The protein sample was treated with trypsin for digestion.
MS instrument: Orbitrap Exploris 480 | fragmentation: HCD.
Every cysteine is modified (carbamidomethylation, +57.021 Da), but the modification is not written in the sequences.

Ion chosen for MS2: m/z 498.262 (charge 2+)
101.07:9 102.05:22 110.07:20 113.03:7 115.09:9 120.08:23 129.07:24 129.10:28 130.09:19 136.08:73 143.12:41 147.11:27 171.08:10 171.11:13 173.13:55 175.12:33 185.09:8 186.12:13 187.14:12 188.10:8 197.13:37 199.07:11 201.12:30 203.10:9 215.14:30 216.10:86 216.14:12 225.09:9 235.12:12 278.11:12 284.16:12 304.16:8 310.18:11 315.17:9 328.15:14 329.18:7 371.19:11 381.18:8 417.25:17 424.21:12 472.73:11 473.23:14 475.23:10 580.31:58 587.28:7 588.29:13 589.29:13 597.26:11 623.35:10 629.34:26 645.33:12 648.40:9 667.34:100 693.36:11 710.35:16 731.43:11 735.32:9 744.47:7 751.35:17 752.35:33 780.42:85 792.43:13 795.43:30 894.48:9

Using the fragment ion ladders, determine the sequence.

The precursor sits at m/z 498.262 with charge 2+, so the neutral mass is 994.509 Da.

y ions, from the C-terminus, starting at water plus a proton (19.018):
y1 175.12: +156.10 = R
y2 304.16: +129.04 = E
y3 417.25: +113.09 = L/I
y4 580.31: +163.06 = Y
y5 667.34: +87.03 = S
y6 780.42: +113.08 = L/I
y7 894.48: +114.06 = N
What is left from the last y ion to MH+: 101.04 = T

b ladder (N-terminus first), start = proton (1.007):
b2 216.10: +215.09 = a mass that would fit N + T, or Q + S
b3 329.18: +113.08 = L/I

The peptide matched here is TNLSYIER; its mass is calculated as 994.508 Da. The ladders do not distinguish L from I.

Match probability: 99%
Fragment annotation: y5 667.34; b2 216.10; y6 780.42; Imm-Y 136.08; y4 580.31; y1 175.12; Imm-E 102.05; y3 417.25; b2-NH3 199.07; y7 894.48; y2 304.16; a2 188.10; b3 329.18